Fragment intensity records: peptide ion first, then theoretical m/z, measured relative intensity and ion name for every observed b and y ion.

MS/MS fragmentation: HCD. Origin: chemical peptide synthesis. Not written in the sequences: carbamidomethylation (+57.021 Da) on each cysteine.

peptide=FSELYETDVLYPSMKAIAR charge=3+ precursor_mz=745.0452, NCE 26
175.1190=3 [y1]
235.1077=16 [b2]
364.1503=26 [b3]
437.2524=14 [y8^2]
477.2344=17 [b4]
518.7841=10 [y9^2]
558.3722=1 [y5]
575.3260=6 [y10^2]
624.8603=6 [y11^2]
640.2977=4 [b5]
682.3738=11 [y12^2]
732.8976=30 [y13^2]
769.3403=3 [b6]
797.4189=55 [y14^2]
873.4975=31 [y8]
878.9506=100 [y15^2]
935.4926=36 [y16^2]
985.4149=1 [b8]
1000.0139=28 [y17^2]
1036.5608=12 [y9]
1043.5299=16 [y18^2]
1084.4833=2 [b9]
1149.6449=7 [y10]
1197.5674=1 [b10]
1248.7133=1 [y11]

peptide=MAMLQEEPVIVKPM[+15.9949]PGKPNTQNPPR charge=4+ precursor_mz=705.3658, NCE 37
175.1190=6 [y1]
203.0849=100 [b2]
272.1717=3 [y2]
334.1254=49 [b3]
369.2245=19 [y3]
447.2094=5 [b4]
462.2383=15 [y8^2]
483.2674=8 [y4]
483.9138=3 [y13^3]
526.2858=4 [y9^2]
526.6121=3 [y14^3]
554.7965=1 [y10^2]
597.3296=5 [y16^3]
603.3229=40 [y11^2]
611.3260=4 [y5]
630.3524=3 [y17^3]
662.7033=13 [y18^3]
676.8406=4 [y12^2]
685.3646=2 [b12^2]
712.3737=8 [y6]
725.3670=42 [y13^2]
789.4145=24 [y14^2]
826.4166=7 [y7]
833.3532=1 [b7]
838.9487=13 [y15^2]
895.4907=18 [y16^2]
923.4694=85 [y8]
945.0249=6 [y17^2]
993.5513=21 [y18^2]
1051.5643=4 [y9]
1058.0726=3 [y19^2]
1108.5858=2 [y10]
1122.5939=4 [y20^2]
1205.6385=34 [y11]
1449.7267=19 [y13]

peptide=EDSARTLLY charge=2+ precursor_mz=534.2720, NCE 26
182.0812=100 [y1]
245.0768=6 [b2]
295.1652=29 [y2]
387.1931=8 [b7^2]
443.7351=12 [b8^2]
559.2471=2 [b5]
660.2947=3 [b6]
665.3981=2 [y5]
736.4352=3 [y6]
773.3788=37 [b7]
823.4672=17 [y7]
886.4629=63 [b8]
938.4942=3 [y8]

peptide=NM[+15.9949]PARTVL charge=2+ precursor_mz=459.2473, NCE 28
132.1019=5 [y1]
262.0856=27 [b2]
328.7081=5 [y6^2]
344.1658=3 [b6^2]
393.7000=2 [b7^2]
402.2258=2 [y7^2]
488.3191=2 [y4]
559.3562=3 [y5]
656.4090=100 [y6]
687.3243=2 [b6]
786.3927=2 [b7]

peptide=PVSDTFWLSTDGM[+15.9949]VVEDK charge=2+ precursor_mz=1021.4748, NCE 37
147.1128=33 [y1]
197.1284=100 [b2]
262.1397=57 [y2]
284.1605=62 [b3]
391.1823=47 [y3]
399.1874=94 [b4]
490.2508=49 [y4]
500.2351=32 [b5]
589.3192=22 [y5]
647.3035=12 [b6]
946.4669=29 [b8]
1033.4989=36 [b9]
1209.5668=12 [y11]

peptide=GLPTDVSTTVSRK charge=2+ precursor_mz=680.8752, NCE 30
147.1128=1 [y1]
171.1128=5 [b2]
390.2459=2 [y3]
489.3144=2 [y4]
496.7722=3 [y9^2]
547.2960=3 [y10^2]
583.3086=2 [b6]
590.3621=3 [y5]
595.8224=100 [y11^2]
691.4097=6 [y6]
778.4418=18 [y7]
877.5101=7 [y8]
992.5371=8 [y9]
1093.5848=7 [y10]
1190.6376=8 [y11]

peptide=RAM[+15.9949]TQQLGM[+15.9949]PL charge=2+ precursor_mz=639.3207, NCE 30
229.1547=100 [y2]
366.6765=5 [b6^2]
375.1809=1 [b3]
376.1901=3 [y3]
423.2185=5 [b7^2]
451.7293=12 [b8^2]
476.2286=1 [b4]
525.2469=3 [b9^2]
604.2872=3 [b5]
732.3458=8 [b6]
845.4298=7 [b7]
902.4512=13 [b8]
903.4604=5 [y8]
1049.4867=39 [b9]
1050.4958=16 [y9]

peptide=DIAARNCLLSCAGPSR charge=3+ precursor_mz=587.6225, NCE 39
175.1190=26 [y1]
180.1055=2 [y3^2]
229.1183=36 [b2]
262.1510=2 [y2]
300.1554=8 [b3]
359.2037=16 [y3]
371.1925=2 [b4]
401.1872=9 [b7^2]
416.2252=54 [y4]
457.7293=2 [b8^2]
487.2623=55 [y5]
527.2936=8 [b5]
641.3365=8 [b6]
647.2930=38 [y6]
695.8375=4 [y12^2]
731.3561=12 [y13^2]
734.3250=100 [y7]
766.8746=73 [y14^2]
801.3672=39 [b7]
847.4091=40 [y8]
914.4512=26 [b8]
960.4931=6 [y9]
1027.5353=4 [b9]
1114.5674=2 [b10]
1120.5238=3 [y10]
1234.5667=4 [y11]

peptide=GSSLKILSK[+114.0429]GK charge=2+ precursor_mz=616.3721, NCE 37
145.0608=4 [b2]
147.1128=9 [y1]
204.1343=28 [y2]
232.0928=12 [b3]
345.1768=12 [b4]
444.2873=13 [y7^2]
446.2722=35 [y3]
473.2718=7 [b5]
500.8293=5 [y8^2]
533.3042=77 [y4]
544.3453=6 [y9^2]
586.3559=27 [b6]
587.8613=13 [y10^2]
646.3882=90 [y5]
699.4399=10 [b7]
759.4723=100 [y6]
786.4720=4 [b8]
887.5673=55 [y7]
1000.6514=8 [y8]
1028.6099=4 [b9]
1087.6833=4 [y9]

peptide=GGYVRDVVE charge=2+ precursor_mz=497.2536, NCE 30
115.0502=3 [b2]
148.0604=81 [y1]
247.1288=25 [y2]
278.1135=7 [b3]
324.6586=3 [b6^2]
374.1928=7 [b7^2]
533.2831=6 [b5]
617.3253=12 [y5]
648.3100=26 [b6]
716.3937=16 [y6]
747.3784=100 [b7]
846.4468=72 [b8]
879.4570=4 [y7]

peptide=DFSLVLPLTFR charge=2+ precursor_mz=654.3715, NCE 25
175.1190=2 [y1]
263.1026=21 [b2]
317.1896=1 [y5^2]
350.1347=24 [b3]
423.2350=1 [y3]
463.2187=15 [b4]
562.2871=20 [b5]
633.3719=44 [y5]
675.3712=7 [b6]
746.4559=72 [y6]
845.5244=100 [y7]
958.6084=8 [y8]
1045.6405=13 [y9]

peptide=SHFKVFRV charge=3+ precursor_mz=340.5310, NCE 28
211.1315=1 [y3^2]
225.0982=55 [b2]
250.6344=3 [b4^2]
260.6657=2 [y4^2]
274.1874=7 [y2]
300.1686=4 [b5^2]
324.7132=6 [y5^2]
372.1666=25 [b3]
398.2474=8 [y6^2]
421.2558=100 [y3]
466.7769=8 [y7^2]
500.2616=4 [b4]
520.3242=44 [y4]
648.4191=10 [y5]
795.4875=4 [y6]

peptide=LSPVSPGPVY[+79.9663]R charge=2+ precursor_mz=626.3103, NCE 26
175.1190=7 [y1]
201.1234=4 [b2]
298.1761=2 [b3]
384.6757=5 [y6^2]
397.2445=4 [b4]
428.1917=12 [y7^2]
484.2766=6 [b5]
526.2523=100 [y9^2]
569.7682=10 [y10^2]
614.2698=3 [y4]
638.3508=2 [b7]
671.2913=7 [y5]
768.3440=51 [y6]
855.3760=30 [y7]
954.4445=4 [y8]
1051.4972=6 [y9]

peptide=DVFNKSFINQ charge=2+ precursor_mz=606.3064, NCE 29
147.0764=100 [y1]
215.1026=10 [b2]
261.1194=20 [y2]
362.1711=2 [b3]
374.2034=2 [y3]
499.2587=2 [y8^2]
604.3090=2 [b5]
608.3038=1 [y5]
691.3409=2 [b6]
736.3988=4 [y6]
838.4094=5 [b7]
850.4418=6 [y7]
951.4935=9 [b8]
997.5101=12 [y8]
1065.5364=4 [b9]